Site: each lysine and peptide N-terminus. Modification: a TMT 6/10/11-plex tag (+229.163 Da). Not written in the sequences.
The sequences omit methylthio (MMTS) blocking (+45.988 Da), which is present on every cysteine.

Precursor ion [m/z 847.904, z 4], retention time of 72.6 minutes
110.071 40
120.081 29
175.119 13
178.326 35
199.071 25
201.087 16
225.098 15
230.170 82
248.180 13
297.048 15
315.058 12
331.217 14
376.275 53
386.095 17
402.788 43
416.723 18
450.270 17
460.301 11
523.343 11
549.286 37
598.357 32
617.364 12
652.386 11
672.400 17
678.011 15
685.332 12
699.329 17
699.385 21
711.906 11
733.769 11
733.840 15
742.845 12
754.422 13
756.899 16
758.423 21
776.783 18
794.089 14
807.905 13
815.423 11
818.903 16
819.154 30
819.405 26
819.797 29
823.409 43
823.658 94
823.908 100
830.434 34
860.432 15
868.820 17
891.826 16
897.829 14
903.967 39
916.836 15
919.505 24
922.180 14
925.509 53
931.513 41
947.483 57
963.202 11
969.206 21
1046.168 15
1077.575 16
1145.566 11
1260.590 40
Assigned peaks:
| m/z | ion |
|---|---|
| 376.275 | y1 +K |
| 402.788 | y3^2 +AK |
| 460.301 | y4^2 +D |
| 598.357 | y6^2 +FE |
| 699.385 | y8^2 +SD |
| 756.899 | y9^2 +D |
| 830.434 | y10^2 +F |
| 903.967 | y11^2 +F |
| 947.483 | y12^2 +S |
| 549.286 | b3 +FGD |
| 860.432 | b6-H3PO4 |
| 1145.566 | b9-H3PO4 |
| 1260.590 | b10-H3PO4 |
| 699.329 | b11-H3PO4^2 |
| 742.845 | b12-H3PO4^2 |
| 823.409 | precursor-H3PO4^4 |
| 110.071 | imm. H |
| 120.081 | imm. F |
| 230.170 | whole tag |
| 823.658 | precursor-H3PO4^4 isotope |
| 823.908 | precursor-H3PO4^4 2nd isotope |
Proposed peptide: FGDIS(ph)EGEVDHSFFDSDFEDAKK
Confidence: confident
Mods: phosphorylation on S5
Chemical formula: C140[13C]12H222N30[15N]3O52P
Explained intensity: 52%
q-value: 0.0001
Protein match: Cilia- and flagella-associated protein 97 (Cfap97, Q6ZPR1)
Observed mass: 3387.587 Da

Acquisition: Species: Mus musculus. Digestion was done with trypsin. The mass spectrometer used for acquisition was Orbitrap Fusion Lumos.